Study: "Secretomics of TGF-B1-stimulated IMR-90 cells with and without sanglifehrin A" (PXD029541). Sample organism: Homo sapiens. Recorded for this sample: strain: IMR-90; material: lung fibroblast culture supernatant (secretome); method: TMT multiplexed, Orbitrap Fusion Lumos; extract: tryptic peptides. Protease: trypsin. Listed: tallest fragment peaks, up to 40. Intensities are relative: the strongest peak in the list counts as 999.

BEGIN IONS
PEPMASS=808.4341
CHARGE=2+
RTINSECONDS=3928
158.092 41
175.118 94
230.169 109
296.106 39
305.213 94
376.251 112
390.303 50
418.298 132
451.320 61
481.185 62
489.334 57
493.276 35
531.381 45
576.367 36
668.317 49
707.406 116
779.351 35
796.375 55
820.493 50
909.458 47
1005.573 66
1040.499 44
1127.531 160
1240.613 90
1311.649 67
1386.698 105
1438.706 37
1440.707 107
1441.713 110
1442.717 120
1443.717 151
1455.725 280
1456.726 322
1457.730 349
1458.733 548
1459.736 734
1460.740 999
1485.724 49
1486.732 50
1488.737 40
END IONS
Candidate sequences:
1) [TMTpro]-AISMLQGLC[Carbamidomethyl]YR, confident
Mods: a TMTpro tag on the N-terminus and carbamidomethylation on C9; Theoretical neutral mass: 1614.8547 Da; Cleavages seen: 8 of 10; Organism: Homo sapiens; Observed mass: 1614.854 Da; Residues the ladder does not order: L8-Y10
Fragment matches: 175.118 is y1 +R, 668.317 is y5, 796.375 is y6 +Q, 909.458 is y7 +L, 1040.499 is y8 +M, 1127.531 is y9 +S, 1240.613 is y10 +I, 376.251 is b1 +[TMTpro]-A, 489.334 is b2 +I, 576.367 is b3 +S, 707.406 is b4 +M, 820.493 is b5 +L, 1005.573 is b7 +QG, 158.092 is y1-NH3, 481.185 is y3-NH3, 779.351 is y6-NH3, 305.213 is tag ion